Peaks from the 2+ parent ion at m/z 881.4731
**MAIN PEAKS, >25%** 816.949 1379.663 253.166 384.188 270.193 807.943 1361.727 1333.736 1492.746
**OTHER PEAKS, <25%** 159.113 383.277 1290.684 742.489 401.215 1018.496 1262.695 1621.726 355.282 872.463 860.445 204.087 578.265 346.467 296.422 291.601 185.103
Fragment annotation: y3 +PRE at 401.215, y10 at 1018.496, y13 +PYT at 1379.663, y14 +L at 1492.746, b2 +IR at 270.193, b3 +L at 383.277, b12 at 1290.684, b13 +A at 1361.727, b15^2 +PR at 807.943, y3-NH3 at 384.188, b2-NH3 at 253.166, a3 at 355.282, a12 at 1262.695, a13 at 1333.736, parent-H2O^2 at 872.463
Match: IRLPYTASSGLMAPRE, fairly high
Calculated monoisotopic mass: 1760.9243 Da; Explained intensity: 70%; Backbone bonds with an ion: 6 of 15; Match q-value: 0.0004; From protein: V-type proton ATPase subunit S1 (Atp6ap1, Q9R1Q9); Position in protein: 173-188; Taxon: Mus musculus; Measured neutral mass: 1760.932 Da

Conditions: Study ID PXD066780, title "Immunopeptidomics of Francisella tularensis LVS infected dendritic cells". Peptides analyzed as is, no protease digest. The mass spectrometer was Q Exactive.